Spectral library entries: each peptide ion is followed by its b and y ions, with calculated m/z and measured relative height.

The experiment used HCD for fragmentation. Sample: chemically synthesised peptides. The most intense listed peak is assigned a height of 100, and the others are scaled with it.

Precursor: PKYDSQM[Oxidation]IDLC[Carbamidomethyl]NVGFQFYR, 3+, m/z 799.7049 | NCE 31
175.119 8 y1
226.155 8 b2
243.129 2 y3++
338.182 7 y2
360.172 2 b6++
389.218 4 b3
433.689 5 b7++
485.251 9 y3
490.231 2 b8++
504.245 6 b4
547.745 20 b9++
595.774 2 y9++
604.287 3 b10++
613.309 13 y4
719.336 6 b6
741.324 5 b12++
760.378 14 y5
817.399 100 y6
866.371 9 b7
916.468 22 y7
979.455 5 b8
1030.510 30 y8
1094.482 11 b9
1190.541 20 y9
1207.566 7 b10
1367.597 2 b11
1418.652 6 y11
1481.640 2 b12
1531.736 2 y12

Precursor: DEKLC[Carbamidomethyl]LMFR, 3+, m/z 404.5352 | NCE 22
175.119 7 y1
227.118 7 y3++
245.077 10 b2
283.660 3 y4++
322.187 69 y2
323.647 16 b5++
363.675 4 y5++
373.172 3 b3
380.189 2 b6++
420.217 3 y6++
453.228 100 y3
484.264 66 y7++
486.256 8 b4
548.786 11 y8++
566.312 35 y4
646.286 33 b5
726.343 8 y5
759.371 16 b6
839.427 5 y6

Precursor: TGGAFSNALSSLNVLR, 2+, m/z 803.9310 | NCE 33
159.076 11 b2
175.119 31 y1
216.098 67 b3
287.135 54 b4
288.203 16 y2
387.271 8 y3
434.203 15 b5
501.314 18 y4
521.235 5 b6
614.398 10 y5
701.430 33 y6
706.315 11 b8
788.462 100 y7
819.400 4 b9
901.547 82 y8
906.432 4 b10
972.584 49 y9
1086.627 43 y10
1173.659 69 y11
1320.727 24 y12
1432.743 5 b15

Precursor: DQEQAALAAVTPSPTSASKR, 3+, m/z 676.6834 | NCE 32
175.119 8 y1
244.093 50 b2
325.185 3 y6++
373.135 16 b3
373.711 21 y7++
390.246 3 y3
417.227 8 y8++
461.283 2 y4
465.754 34 y9++
501.194 4 b4
516.278 24 y10++
548.315 5 y5
565.812 4 y11++
572.231 9 b5
601.330 5 y12++
636.849 11 y13++
643.268 7 b6
649.363 3 y6
693.391 7 y14++
728.910 7 y15++
746.416 23 y7
756.352 7 b7
764.428 8 y16++
827.389 6 b8
828.457 7 y17++
833.448 18 y8
892.979 8 y18++
898.427 14 b9
930.500 100 y9
1031.548 44 y10
1130.616 14 y11
1201.654 9 y12
1272.691 7 y13
1385.775 2 y14

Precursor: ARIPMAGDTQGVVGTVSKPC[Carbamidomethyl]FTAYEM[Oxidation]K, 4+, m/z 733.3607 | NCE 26
147.113 12 y1
294.148 9 y2
341.230 8 b3
406.708 6 b8++
457.232 20 b9++
521.261 10 b10++
549.772 65 b11++
569.323 8 b5
586.254 7 y4
590.317 8 b18+++
599.306 41 b12++
640.360 13 b6
645.797 7 y10++
648.840 14 b13++
677.351 10 b14++
689.312 20 y11++
697.381 6 b7
727.875 6 b15++
738.847 14 y12++
777.409 5 b16++
789.371 19 y13++
812.408 27 b8
817.881 100 y14++
867.415 86 y15++
913.456 20 b9
916.950 10 y16++
945.460 31 y17++
1013.514 7 b20++
1041.515 9 b10
1098.536 34 b11
1162.491 23 y9
1197.604 12 b12

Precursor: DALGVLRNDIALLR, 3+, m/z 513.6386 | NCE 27
175.119 1 y1
187.071 18 b2
288.203 2 y2
300.155 5 b3
357.177 4 b4
401.287 2 y3
456.245 2 b5
472.324 10 y4
485.793 2 y8++
542.335 19 y9++
585.408 2 y5
591.870 9 y10++
620.380 100 y11++
676.922 43 y12++
814.478 1 y7
954.500 2 b9

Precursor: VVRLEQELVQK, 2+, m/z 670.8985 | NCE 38
147.113 21 y1
199.144 4 b2
275.171 14 y2
299.190 1 b5++
355.245 8 b3
363.219 6 b6++
374.240 7 y3
427.740 12 b7++
468.329 2 b4
484.282 2 b8++
487.324 3 y4
597.372 15 b5
616.366 1 y5
725.430 17 b6
744.425 1 y6
854.473 100 b7
873.468 1 y7
967.557 61 b8
986.552 1 y8
1066.625 30 b9
1194.684 8 b10

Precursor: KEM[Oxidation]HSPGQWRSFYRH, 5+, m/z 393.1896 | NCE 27
156.077 38 y1
271.623 13 b4++
312.178 6 y2
315.139 8 b5++
355.174 3 y5++
392.176 2 b7++
393.865 4 y8+++
412.872 4 y9+++
433.225 6 y6++
445.223 100 y10+++
474.234 7 y11+++
475.241 7 y3
526.265 23 y7++
542.239 12 b4
590.294 23 y8++
618.805 71 y9++
667.331 6 y10++
709.342 3 y5

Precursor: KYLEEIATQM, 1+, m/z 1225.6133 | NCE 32
278.117 10 y2
292.166 7 b2
379.165 8 y3
405.250 27 b3
450.202 4 y4
534.292 31 b4
663.335 93 b5
776.419 100 b6
847.456 93 b7
948.504 55 b8
1076.562 30 b9

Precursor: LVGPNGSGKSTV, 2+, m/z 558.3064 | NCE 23
118.086 3 y1
213.160 25 b2
219.134 4 y2
270.181 7 b3
306.166 2 y3
375.193 1 y8++
423.719 23 y9++
449.243 1 b10++
452.230 100 y10++
481.277 2 b5
499.767 11 b11++
501.764 14 y11++
538.298 1 b6
578.314 4 y6
625.330 1 b7
635.336 8 y7
682.352 1 b8
749.379 5 y8
810.447 3 b9
846.432 11 y9
897.479 4 b10
903.453 62 y10
998.527 2 b11
1002.521 2 y11

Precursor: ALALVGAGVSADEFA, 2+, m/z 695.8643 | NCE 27
185.128 26 b2
237.123 100 y2
256.166 74 b3
369.250 49 b4
468.318 41 b5
525.340 10 b6
596.377 26 b7
639.262 13 y6
653.398 25 b8
752.466 37 b9
795.352 7 y8
839.499 11 b10
923.411 25 y10
1022.479 12 y11
1025.563 21 b12
1154.605 52 b13

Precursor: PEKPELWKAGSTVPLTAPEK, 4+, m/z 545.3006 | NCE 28
147.113 4 y1
187.108 1 y3++
227.103 9 b2
273.150 1 y5++
347.692 1 b6++
355.198 9 b3
373.208 17 y3
378.219 100 y7++
442.235 4 b12+++
444.245 6 y4
475.258 3 b13+++
504.779 1 b8++
507.608 3 b14+++
540.298 3 b9++
545.293 73 y5
545.303 73 b15+++
568.809 2 b10++
581.293 2 b5
612.325 1 b11++
658.377 13 y6
662.848 31 b12++
694.377 10 b6
694.381 10 y19+++
712.383 38 b13++
755.430 55 y7
880.456 9 b7
1008.551 2 b8